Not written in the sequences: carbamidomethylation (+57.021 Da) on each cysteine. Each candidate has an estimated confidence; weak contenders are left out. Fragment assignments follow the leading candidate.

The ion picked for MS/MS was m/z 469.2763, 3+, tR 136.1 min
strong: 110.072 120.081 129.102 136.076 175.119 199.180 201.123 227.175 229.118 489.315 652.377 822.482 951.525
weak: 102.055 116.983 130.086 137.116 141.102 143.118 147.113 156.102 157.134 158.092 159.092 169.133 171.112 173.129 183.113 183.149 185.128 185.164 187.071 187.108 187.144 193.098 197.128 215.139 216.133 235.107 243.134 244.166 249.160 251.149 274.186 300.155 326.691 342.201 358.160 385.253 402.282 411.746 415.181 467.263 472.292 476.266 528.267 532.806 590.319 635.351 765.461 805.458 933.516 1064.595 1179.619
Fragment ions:
- 175.119: y1 +R
- 274.186: y2 +V
- 402.282: y3 +K
- 489.315: y4 +S
- 652.377: y5 +Y
- 326.691: y5^2+
- 765.461: y6 +L
- 822.482: y7 +G
- 411.746: y7^2+
- 951.525: y8 +E
- 476.266: y8^2+
- 1064.595: y9 +I
- 532.806: y9^2+
- 590.319: y10^2+ +D
- 227.175: b2 +LL
- 342.201: b3 +D
- 158.092: y1-17
- 385.253: y3-17
- 472.292: y4-17
- 635.351: y5-17
- 805.458: y7-17
- 933.516: y8-18
- 467.263: y8-18^2+
- 199.180: a2
- 143.118: GL-28 internal
- 171.112: GL internal
- 187.071: EG internal
- 201.123: LD-28 internal
- 215.139: IE-28 internal
- 216.133: SK internal
- 229.118: LD internal
- 243.134: IE internal
- 300.155: IEG internal
- 358.160: DIE internal
- 415.181: DIEG internal
- 102.055: E immonium
- 136.076: Y immonium
Peptide call: LLDIEGLYSKVR, probability 99%
Modifications: none | Molecular formula: C64H108N16O19 | Monoisotopic mass: 1404.7977 Da | Matched intensity: 75% | Taxon: Homo sapiens | Residues the ladder does not order: none

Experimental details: Sample origin: Homo sapiens. Experimental condition: material: breast tumour tissue (FFPE) spiked with super-SILAC mix. Cleaved with trypsin. The fragmentation method was HCD.